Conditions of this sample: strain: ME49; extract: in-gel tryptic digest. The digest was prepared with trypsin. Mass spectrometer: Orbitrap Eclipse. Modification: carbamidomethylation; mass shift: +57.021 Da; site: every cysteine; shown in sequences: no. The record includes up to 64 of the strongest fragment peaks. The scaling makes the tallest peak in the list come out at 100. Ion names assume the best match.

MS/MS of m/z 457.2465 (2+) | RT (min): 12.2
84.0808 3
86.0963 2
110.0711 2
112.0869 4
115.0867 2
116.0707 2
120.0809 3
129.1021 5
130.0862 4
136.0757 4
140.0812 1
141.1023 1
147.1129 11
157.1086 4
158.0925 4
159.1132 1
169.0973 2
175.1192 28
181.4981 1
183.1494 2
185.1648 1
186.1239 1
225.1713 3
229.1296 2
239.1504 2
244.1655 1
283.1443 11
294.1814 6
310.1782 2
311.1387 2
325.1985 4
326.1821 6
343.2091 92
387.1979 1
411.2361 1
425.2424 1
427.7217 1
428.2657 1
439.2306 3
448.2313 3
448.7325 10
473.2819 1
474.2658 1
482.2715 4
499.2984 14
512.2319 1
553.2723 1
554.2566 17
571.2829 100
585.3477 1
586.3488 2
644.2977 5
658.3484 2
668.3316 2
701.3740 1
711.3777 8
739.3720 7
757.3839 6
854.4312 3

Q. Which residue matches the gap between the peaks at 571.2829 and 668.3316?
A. Observed difference: 97.0487. Matching residue: proline (P). Residue mass: 97.0528.

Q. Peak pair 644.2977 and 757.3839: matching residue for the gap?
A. The spacing of 113.0862 matches leucine or isoleucine (L/I), whose residue mass is 113.0841.

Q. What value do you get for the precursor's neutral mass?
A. The expression (m/z − 1.00728) × 2 evaluates to 912.478 Da.

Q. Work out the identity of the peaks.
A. 175.12 y1 +R, 343.21 y3 +PA, 644.30 y6 +GED, 757.38 y7 +L, 571.28 b5, 668.33 b6 +P, 739.37 b7 +A, 157.11 y1-H2O, 158.09 y1-NH3, 229.13 y2-NH3, 325.20 y3-H2O, 326.18 y3-NH3, 439.23 b4-NH3, 553.27 b5-H2O, 554.26 b5-NH3, 711.38 a7, 448.73 p-NH3++, 141.10 int. PA-CO, 169.10 int. PA, 86.10 imm(L/I), 112.09 imm(R-NH3)

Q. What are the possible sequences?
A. RLGEDPAR (near certain, 99%)

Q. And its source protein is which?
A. Nucleoside-triphosphatase 1 (NTP3, Q27893), residues 250 to 257; the same sequence is also encoded elsewhere (other genes: 3).